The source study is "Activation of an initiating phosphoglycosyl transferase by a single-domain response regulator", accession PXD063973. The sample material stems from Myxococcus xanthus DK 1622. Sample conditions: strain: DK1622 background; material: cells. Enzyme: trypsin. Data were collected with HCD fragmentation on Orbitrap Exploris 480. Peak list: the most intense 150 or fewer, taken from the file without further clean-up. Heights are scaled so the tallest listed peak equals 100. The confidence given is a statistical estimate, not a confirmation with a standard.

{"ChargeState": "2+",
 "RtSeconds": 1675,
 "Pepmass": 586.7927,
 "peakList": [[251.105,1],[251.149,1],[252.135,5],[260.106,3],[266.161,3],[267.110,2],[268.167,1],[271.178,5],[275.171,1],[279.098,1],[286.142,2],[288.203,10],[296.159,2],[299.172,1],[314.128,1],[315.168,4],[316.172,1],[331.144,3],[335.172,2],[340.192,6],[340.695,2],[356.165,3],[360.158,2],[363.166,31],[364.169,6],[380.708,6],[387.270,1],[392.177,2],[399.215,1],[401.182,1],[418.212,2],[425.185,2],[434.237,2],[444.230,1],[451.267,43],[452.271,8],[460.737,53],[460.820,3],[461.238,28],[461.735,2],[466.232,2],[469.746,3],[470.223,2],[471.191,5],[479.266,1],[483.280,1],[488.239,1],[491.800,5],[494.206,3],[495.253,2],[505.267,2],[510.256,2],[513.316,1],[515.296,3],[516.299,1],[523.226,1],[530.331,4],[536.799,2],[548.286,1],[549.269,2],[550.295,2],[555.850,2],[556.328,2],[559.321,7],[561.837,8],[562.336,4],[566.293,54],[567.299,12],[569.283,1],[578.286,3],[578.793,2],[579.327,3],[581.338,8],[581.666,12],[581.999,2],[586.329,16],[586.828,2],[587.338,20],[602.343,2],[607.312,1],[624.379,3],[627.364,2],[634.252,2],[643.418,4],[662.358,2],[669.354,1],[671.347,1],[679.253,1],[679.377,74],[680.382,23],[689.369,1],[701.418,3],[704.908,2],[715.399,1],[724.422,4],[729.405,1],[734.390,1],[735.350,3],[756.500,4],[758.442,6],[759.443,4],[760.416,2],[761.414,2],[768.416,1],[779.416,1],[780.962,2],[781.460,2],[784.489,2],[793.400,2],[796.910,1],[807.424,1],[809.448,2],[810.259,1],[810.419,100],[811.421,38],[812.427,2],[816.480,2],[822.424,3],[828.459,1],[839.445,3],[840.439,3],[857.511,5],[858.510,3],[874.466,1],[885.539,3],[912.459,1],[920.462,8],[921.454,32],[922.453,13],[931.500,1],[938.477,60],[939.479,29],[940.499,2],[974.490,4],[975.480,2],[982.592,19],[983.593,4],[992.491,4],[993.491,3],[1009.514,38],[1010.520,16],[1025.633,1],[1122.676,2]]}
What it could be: {"YAQMLDYLR": 0.99}
Elemental formula: C53H81N13O15S
Precursor error: +1.1 ppm
Intensity explained: 71%
Cleavages seen: 7 of 8
Protein: L-lysine 2,3-aminomutase (MXAN_4699, Q1D3A8)
Taxon: Myxococcus xanthus
Peak assignments:
y2 288.20
y3 451.27
y4 566.29
y5 679.38
y5^2 340.19
y6 810.42
y7 938.48
y7^2 469.75
y8 1009.51
b3 363.17
b4 494.21
y2-NH3 271.18
y3-NH3 434.24
y4-H2O 548.29
y4-NH3 549.27
y7-H2O 920.46
y7-NH3 921.45
y7-H2O^2 460.74
y8-NH3 992.49
a3 335.17
internal DY-CO 251.11
internal QM 260.11
internal DY 279.10
internal AQM 331.14
internal MLD 360.16
internal AQML 444.23
internal LDYL 505.27
internal MLDY 523.23
y5^2 iso1 340.70
b3 iso1 364.17
y3 iso1 452.27
y7-H2O^2 iso1 461.24
y7-H2O^2 iso2 461.74
y4 iso1 567.30
y5 iso1 680.38
y6 iso1 811.42
y6 iso2 812.43
y7-NH3 iso1 922.45
y7 iso1 939.48
y8-NH3 iso1 993.49
y8 iso1 1010.52
Likely also present: QALAEHKPELLELLR [z=3] - y4 530.33, y5 643.42, y6 756.50, y7 885.54, y8 982.59